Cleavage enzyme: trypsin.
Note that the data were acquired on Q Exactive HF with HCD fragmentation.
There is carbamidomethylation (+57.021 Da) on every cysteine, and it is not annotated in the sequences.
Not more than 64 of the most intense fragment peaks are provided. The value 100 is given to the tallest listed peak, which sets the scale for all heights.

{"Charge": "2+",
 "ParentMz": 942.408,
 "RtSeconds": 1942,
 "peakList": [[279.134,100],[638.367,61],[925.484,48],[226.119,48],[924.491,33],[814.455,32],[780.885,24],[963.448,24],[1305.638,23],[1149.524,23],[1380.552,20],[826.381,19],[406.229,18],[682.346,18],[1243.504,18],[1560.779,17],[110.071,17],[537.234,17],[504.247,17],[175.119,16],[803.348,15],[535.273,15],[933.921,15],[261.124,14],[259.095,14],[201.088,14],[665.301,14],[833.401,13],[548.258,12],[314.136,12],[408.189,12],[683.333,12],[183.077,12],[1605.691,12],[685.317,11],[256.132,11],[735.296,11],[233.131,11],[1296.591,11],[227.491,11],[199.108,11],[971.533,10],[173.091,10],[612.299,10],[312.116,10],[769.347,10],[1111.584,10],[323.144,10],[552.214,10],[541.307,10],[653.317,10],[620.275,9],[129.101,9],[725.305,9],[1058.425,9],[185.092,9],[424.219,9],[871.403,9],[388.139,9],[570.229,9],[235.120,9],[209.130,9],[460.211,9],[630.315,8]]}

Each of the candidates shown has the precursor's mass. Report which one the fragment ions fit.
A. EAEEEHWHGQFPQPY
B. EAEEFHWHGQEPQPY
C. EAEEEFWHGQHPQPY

Candidate C.

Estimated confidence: 99%
Assigned peaks:
m/z 279.13: y2
m/z 504.25: y4
m/z 826.38: y7
m/z 963.45: y8
m/z 1149.52: y9
m/z 1296.59: y10
m/z 201.09: b2
m/z 735.30: b6
m/z 1058.43: b8
m/z 1243.50: b10
m/z 1380.55: b11
m/z 1605.69: b13
m/z 803.35: b13²⁺
m/z 261.12: y2-H2O
m/z 183.08: b2-H2O
m/z 312.12: b3-H2O
m/z 173.09: a2
m/z 323.14: internal-HGQ
m/z 388.14: internal-EEE
m/z 110.07: Imm-H